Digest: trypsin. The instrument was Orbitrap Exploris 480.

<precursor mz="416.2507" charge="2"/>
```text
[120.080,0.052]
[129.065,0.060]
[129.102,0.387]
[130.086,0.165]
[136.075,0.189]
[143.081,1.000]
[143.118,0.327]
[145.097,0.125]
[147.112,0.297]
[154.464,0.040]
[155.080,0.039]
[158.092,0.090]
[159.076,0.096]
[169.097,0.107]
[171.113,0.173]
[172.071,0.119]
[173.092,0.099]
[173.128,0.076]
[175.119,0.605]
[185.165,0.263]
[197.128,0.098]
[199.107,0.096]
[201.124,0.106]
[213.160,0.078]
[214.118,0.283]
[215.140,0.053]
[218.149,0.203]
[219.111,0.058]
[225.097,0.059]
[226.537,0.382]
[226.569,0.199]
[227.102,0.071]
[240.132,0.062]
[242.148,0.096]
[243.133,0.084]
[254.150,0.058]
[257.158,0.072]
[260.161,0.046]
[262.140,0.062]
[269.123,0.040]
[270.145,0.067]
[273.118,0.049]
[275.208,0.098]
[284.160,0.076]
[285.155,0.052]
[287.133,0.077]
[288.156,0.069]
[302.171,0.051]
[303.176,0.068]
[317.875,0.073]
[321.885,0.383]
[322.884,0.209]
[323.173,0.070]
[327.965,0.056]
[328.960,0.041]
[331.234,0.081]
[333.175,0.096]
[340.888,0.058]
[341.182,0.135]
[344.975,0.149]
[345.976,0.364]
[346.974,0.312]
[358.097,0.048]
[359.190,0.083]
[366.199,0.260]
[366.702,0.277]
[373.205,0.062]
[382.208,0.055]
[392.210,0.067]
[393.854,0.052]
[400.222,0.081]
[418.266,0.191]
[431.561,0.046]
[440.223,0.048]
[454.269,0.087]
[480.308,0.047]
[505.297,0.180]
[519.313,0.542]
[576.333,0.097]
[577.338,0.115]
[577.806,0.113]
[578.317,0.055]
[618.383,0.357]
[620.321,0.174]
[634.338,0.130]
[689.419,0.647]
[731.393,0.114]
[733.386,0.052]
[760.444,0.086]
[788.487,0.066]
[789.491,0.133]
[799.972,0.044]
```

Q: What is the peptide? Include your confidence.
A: AAAVTSLAK (near certain, 99%)

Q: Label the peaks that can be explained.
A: [(129.102, "y1-H2O"), (130.086, "y1-NH3"), (143.081, "b2"), (147.112, "y1"), (201.124, "y2-NH3"), (214.118, "b3"), (218.149, "y2"), (242.148, "int. AAV"), (260.161, "y5++"), (270.145, "int. VTS-H2O"), (284.160, "int. TSL-H2O"), (288.156, "int. VTS"), (302.171, "int. TSL"), (331.234, "y3"), (359.190, "int. AVTS"), (373.205, "int. TSLA"), (418.266, "y4"), (519.313, "y5"), (618.383, "y6"), (689.419, "y7")]
Probably co-isolated: ATNGIVIATEKK, charge 3, m/z 415.58; its peaks: b2 173.092, y2 275.208, b3 287.133, y4 505.297, y5 576.333, y7 788.487